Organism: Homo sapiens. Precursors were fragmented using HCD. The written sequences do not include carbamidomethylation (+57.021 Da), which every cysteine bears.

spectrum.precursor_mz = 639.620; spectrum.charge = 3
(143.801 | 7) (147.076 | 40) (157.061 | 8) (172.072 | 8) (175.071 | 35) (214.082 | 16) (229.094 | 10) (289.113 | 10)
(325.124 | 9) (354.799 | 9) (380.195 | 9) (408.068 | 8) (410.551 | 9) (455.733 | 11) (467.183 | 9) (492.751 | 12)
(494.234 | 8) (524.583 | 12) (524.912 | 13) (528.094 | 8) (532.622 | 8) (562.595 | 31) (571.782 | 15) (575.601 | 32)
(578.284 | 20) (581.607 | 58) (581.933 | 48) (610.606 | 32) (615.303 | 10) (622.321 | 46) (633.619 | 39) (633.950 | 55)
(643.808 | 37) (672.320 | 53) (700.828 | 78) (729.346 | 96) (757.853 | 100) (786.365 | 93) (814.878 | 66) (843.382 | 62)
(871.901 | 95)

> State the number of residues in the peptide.
Its length is 24 residues.

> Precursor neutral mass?
1915.838 Da, found by subtracting 1.00728 from the m/z and multiplying the difference by 3.

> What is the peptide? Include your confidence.
- SSGGGGGGGGGSSAGGSGNSRPPR (confidence 90%)

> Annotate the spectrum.
147.076: a2, 157.061: b2-H2O, 172.072: int(GN), 175.071: b2, 214.082: b3-H2O, 229.094: int(GGGG), 289.113: b4, 455.733: y9-NH3++, 492.751: y10++, 562.595: y21+++, 571.782: y12++, 610.606: y23+++, 615.303: y13++, 633.619: precursor-H2O+++, 633.950: precursor-NH3+++, 643.808: y14++, 672.320: y15++, 700.828: y16++, 729.346: y17++, 757.853: y18++, 786.365: y19++, 814.878: y20++, 843.382: y21++, 871.901: y22++